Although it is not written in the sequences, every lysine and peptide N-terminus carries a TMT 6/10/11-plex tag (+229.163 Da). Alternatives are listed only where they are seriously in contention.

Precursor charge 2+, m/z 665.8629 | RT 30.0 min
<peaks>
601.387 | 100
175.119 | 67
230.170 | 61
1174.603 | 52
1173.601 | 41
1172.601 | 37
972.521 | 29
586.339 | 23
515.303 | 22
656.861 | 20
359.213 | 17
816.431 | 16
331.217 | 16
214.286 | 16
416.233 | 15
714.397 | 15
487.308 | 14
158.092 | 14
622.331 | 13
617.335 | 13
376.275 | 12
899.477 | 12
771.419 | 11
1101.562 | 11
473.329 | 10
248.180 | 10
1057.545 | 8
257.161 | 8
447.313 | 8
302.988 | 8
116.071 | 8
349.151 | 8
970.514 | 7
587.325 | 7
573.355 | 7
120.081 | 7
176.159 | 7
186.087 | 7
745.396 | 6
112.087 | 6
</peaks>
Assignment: EGVAQGQASVR (very strong, 99%)
Molecular formula: C52[13C]4H96N17[15N]O19
Monoisotopic mass: 1329.7204 Da
Precursor error: -6.8 ppm
Share of listed intensity explained: 53%
Source protein: Ig-like domain-containing protein (LOC100061707, A0A3Q2GX00)
Protein positions: 108-118
Neutral mass: 1329.711 Da
Peak identities: 175.119 -> y1; 617.335 -> y6; 745.396 -> y7; 816.431 -> y8; 972.521 -> y10; 359.213 -> b1; 416.233 -> b2; 515.303 -> b3; 586.339 -> b4; 714.397 -> b5; 771.419 -> b6; 899.477 -> b7; 970.514 -> b8; 1057.545 -> b9; 158.092 -> y1-NH3; 257.161 -> y2-NH3; 331.217 -> a1; 487.308 -> a3; 656.861 -> prec-H2O^2+; 186.087 -> int QG; 112.087 -> imm R-NH3; 230.170 -> intact tag

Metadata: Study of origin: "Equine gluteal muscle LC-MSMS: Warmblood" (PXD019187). The specimen is from Equus caballus. The study asks which molecular changes drive myofibrillar myopathy (MFM) in Warmblood horses. Gluteus medius biopsies from 5 MFM and 4 control Warmblood horses were profiled by TMT10 quantitative proteomics alongside a separate mRNA-seq dataset. Conditions of this sample: strain: Warmblood; material: gluteus medius muscle; mixed groups: myofibrillar myopathy and control horses in one TMT10 set; extract: RIPA buffer protein extract, tryptic peptides. Enzymatic digestion was performed using trypsin. MS/MS acquired on Q Exactive HF.